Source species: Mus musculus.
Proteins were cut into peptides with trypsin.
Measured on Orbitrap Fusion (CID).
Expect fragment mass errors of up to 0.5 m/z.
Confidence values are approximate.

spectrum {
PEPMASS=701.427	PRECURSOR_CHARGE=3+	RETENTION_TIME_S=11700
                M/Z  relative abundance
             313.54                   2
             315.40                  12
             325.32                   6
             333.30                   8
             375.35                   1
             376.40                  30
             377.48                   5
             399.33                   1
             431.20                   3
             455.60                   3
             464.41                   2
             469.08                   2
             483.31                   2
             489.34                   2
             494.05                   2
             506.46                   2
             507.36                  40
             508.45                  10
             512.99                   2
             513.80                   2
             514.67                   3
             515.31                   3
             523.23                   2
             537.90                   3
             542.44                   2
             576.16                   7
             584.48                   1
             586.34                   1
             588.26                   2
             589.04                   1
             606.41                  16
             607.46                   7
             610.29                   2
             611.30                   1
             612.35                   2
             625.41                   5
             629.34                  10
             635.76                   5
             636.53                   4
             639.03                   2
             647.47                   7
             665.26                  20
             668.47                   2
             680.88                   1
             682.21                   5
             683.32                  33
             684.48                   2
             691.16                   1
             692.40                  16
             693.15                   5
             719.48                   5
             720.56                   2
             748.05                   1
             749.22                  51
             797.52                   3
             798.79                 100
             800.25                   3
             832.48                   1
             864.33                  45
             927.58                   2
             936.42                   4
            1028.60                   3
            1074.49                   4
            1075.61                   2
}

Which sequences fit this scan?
{"[+229.1629]-TLPDASLFPVLLVMK[+229.1629]": "99%"}

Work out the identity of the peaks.
376.40: y1; 377.48: y1 isotope; 464.41: b7^2+; 489.34: y2-18; 507.36: y2; 508.45: y2 isotope; 537.90: b8^2+; 606.41: y3; 607.46: y3 isotope; 683.32: b11-18^2+; 692.40: b11^2+; 719.48: y4; 720.56: y4 isotope; 749.22: b12^2+; 798.79: b13^2+; 864.33: b14^2+; 927.58: b7; 1028.60: y7; 1074.49: b8; 1075.61: b8 isotope

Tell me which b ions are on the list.
b7, b8, b11, b12, b13 and b14.

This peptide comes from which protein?
Toll-like receptor 2 (Tlr2, Q9QUN7), residues 491 to 505.

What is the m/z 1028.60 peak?
You are looking at y7 at m/z 1028.60, which corresponds to the last 7 residues (PVLLVMK), charge 1+.